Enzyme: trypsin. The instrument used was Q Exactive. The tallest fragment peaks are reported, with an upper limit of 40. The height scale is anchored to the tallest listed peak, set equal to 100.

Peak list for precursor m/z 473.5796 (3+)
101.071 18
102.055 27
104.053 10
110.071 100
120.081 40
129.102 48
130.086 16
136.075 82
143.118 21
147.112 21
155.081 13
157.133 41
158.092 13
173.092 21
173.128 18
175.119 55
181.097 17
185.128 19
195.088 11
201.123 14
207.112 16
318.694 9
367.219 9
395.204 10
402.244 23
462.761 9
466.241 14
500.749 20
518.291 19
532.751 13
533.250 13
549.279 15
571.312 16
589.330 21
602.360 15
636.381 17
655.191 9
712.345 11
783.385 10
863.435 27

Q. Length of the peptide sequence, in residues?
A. Peptide length = 13 residues.

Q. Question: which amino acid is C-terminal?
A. Arginine (R)

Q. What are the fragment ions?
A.
mz,ion
175.119,y1
402.244,y3
549.279,y4
712.345,y5
532.751,y9++
185.128,b2
158.092,y1-NH3
863.435,y8-CH4SO
500.749,y9-CH4SO++
157.133,a2
195.088,int HG
104.053,immonium M
110.071,immonium H
136.075,immonium Y
533.250,y9++ M+1

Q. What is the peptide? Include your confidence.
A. LAAVHGGTYM[Oxidation]LNR
Confidence: 99%
Could also be: n/a